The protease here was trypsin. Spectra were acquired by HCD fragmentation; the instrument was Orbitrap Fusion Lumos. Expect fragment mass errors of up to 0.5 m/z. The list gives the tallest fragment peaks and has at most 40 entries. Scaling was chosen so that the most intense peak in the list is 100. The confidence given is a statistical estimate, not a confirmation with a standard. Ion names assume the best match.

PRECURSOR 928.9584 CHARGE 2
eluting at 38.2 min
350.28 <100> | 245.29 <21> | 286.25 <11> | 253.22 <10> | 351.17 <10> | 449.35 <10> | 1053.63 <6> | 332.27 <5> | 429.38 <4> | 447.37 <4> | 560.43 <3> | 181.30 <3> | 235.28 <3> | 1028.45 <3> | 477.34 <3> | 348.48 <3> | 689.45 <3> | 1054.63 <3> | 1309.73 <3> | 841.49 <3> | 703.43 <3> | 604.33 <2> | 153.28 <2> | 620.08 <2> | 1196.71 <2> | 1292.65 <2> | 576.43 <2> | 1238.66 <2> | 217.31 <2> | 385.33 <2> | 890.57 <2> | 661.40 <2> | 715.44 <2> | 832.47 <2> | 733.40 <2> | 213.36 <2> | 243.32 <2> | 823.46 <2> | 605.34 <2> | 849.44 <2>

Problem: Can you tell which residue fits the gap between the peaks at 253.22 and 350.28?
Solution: Measured gap 97.06 versus residue mass 97.05: a match to proline (P).

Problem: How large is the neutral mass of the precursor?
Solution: A neutral mass of 1855.902 Da follows from (m/z − 1.00728) × 2.

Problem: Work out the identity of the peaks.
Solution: 253.22: y2 +M[Oxidation]S, 350.28: y3 +P, 449.35: y4 +V, 447.37: b4, 560.43: b5 +I, 689.45: b6 +E, 890.57: b8 +SN, 1053.63: b9 +Y, 1238.66: b11 +QG, 1309.73: b12 +A, 235.28: y2-H2O, 332.27: y3-H2O, 429.38: b4-H2O, 1292.65: b12-NH3, 351.17: y3 iso1, 1054.63: b9 iso1

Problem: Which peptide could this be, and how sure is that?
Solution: VISFIESNYQGAVVPM[Oxidation]S
Confidence: confident, 99%

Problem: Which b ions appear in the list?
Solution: b4, b5, b6, b8, b9, b11 and b12.